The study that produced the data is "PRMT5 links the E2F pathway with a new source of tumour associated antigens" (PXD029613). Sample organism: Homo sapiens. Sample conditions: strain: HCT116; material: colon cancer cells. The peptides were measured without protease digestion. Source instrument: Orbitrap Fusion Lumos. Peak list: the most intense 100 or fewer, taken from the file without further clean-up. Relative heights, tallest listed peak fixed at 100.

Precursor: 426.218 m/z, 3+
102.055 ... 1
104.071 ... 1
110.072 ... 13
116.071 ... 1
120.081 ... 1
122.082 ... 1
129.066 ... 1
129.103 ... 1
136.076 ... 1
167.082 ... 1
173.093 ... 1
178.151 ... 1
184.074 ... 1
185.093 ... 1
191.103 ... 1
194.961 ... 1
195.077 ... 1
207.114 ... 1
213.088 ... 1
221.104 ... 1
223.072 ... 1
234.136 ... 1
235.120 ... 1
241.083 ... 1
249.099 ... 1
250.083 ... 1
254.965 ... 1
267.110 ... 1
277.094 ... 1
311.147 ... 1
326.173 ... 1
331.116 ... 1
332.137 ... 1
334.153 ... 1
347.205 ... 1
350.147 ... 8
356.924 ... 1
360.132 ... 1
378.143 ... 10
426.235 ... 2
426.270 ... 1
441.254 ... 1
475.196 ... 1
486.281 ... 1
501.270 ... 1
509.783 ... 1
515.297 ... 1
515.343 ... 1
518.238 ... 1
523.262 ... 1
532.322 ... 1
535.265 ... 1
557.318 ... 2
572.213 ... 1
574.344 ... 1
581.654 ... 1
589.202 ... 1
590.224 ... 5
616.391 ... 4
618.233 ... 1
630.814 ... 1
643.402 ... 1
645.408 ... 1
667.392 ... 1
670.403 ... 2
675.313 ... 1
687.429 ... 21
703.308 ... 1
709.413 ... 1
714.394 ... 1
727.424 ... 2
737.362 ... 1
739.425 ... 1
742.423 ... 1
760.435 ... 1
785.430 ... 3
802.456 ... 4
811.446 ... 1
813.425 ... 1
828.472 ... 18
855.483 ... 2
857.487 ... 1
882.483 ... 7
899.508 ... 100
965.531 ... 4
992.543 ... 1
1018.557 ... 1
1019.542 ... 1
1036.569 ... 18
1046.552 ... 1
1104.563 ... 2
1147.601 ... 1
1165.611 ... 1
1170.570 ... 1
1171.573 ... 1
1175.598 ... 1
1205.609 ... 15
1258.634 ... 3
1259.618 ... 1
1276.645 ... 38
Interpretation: (-17.03)-QEHPDLARRTA (probable, 90%)
Monoisotopic mass: 1275.6320 Da | Bonds covered: 8 of 10 | From protein: Probable ATP-dependent RNA helicase DDX5 (DDX5, P17844) | Position in protein: 60-70 | Taxon: Homo sapiens
Ions assigned: 102.055 is Imm-E, 110.072 is Imm-H, 173.093 is y2-H2O, 191.103 is y2, 213.088 is a2, 223.072 is b2-H2O, 235.120 is int. HP, 241.083 is b2, 249.099 is int. EH-H2O, 267.110 is int. EH, 326.173 is int. PDL, 347.205 is y3, 350.147 is a3, 360.132 is b3-H2O, 378.143 is b3, 441.254 is y8-H2O^2, 475.196 is b4, 486.281 is y4-NH3, 509.783 is y9-H2O^2, 535.265 is b9-NH3^2, 557.318 is y5-NH3, 572.213 is b5-H2O, 574.344 is y5, 590.224 is b5, 670.403 is y6-NH3, 675.313 is a6, 687.429 is y6, 703.308 is b6, 709.413 is int. PDLARR, 785.430 is y7-NH3, 802.456 is y7, 882.483 is y8-NH3, 899.508 is y8, 1018.557 is y9-H2O, 1019.542 is y9-NH3, 1036.569 is y9, 1147.601 is y10-H2O, 1165.611 is y10, 1170.570 is b10-NH3, 1171.573 is b10-NH3 M+1, 1276.645 is prec